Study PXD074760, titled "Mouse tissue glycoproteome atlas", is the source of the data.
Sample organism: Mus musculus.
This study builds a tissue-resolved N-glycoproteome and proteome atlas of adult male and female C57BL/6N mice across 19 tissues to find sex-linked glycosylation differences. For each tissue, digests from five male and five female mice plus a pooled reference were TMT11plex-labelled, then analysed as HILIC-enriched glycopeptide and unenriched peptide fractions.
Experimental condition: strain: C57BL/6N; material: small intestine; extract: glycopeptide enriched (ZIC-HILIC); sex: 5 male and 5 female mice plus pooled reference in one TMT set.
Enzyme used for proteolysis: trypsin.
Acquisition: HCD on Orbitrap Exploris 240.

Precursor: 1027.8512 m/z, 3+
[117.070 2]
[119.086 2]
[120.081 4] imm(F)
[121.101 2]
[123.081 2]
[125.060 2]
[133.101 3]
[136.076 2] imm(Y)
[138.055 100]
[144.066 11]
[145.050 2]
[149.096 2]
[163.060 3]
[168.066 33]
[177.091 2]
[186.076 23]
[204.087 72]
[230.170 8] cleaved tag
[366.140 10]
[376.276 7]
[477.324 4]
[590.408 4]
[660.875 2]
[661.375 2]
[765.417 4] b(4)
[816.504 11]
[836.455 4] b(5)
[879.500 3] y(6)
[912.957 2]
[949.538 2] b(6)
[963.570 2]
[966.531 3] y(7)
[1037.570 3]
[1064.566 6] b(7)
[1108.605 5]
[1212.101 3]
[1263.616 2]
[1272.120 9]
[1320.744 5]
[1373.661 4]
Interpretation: [TMT6plex]-LC[Carbamidomethyl]YVALDFENEMATAASSSSLEK[TMT6plex]S [fairly confident]
PTMs: a TMT 6/10/11-plex tag on the N-terminus, carbamidomethylation on C2 and a TMT 6/10/11-plex tag on K23 | Molecular formula: C127[13C]8H215N29[15N]2O46S2 | Theoretical neutral mass: 3080.5088 Da | Precursor error: +7.4 ppm | Cleavages seen: 6 of 23 | Cleavage: one end was not made by the enzyme | Stretches of unproven order: L1-V4, F8-S17, S19-S24